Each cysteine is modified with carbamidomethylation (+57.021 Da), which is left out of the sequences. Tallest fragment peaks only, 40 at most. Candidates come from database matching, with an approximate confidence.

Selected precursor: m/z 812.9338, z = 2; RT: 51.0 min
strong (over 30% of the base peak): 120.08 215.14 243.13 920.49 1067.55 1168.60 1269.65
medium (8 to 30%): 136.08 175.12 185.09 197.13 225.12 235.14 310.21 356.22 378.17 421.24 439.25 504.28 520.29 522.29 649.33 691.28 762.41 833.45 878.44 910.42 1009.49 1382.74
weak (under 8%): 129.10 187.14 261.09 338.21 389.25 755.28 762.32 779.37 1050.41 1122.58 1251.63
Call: ELITTFSALEMTLR (almost certain)
Formula: C72H121N17O23S | Precursor neutral mass: 1623.853 Da | Order taken from the database: E1-L2, T12-L13
Explained peaks:
  215.14 a2
  243.13 b2
  1269.65 y11
  920.49 y8
  1067.55 y9
  1168.60 y10
  120.08 imm(F)
  833.45 y7
  175.12 y1
  762.41 y6
  649.33 y5
  520.29 y4
  225.12 b2-H2O
  1382.74 y12
  439.25 b4-H2O
  356.22 b3
  1251.63 y11-H2O
  389.25 y3
  261.09 int EM
  338.21 b3-H2O

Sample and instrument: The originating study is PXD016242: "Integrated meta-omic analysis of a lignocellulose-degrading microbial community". Recorded for this sample: organism: SEM1b microbial consortium (Ruminiclostridium thermocellum, Coprothermobacter proteolyticus, Methanothermobacter thermautotrophicus and others); material: cells from culture; medium: spruce cellulose medium; time: 13 h. Protease for the digest: trypsin. Setup: Q Exactive, HCD.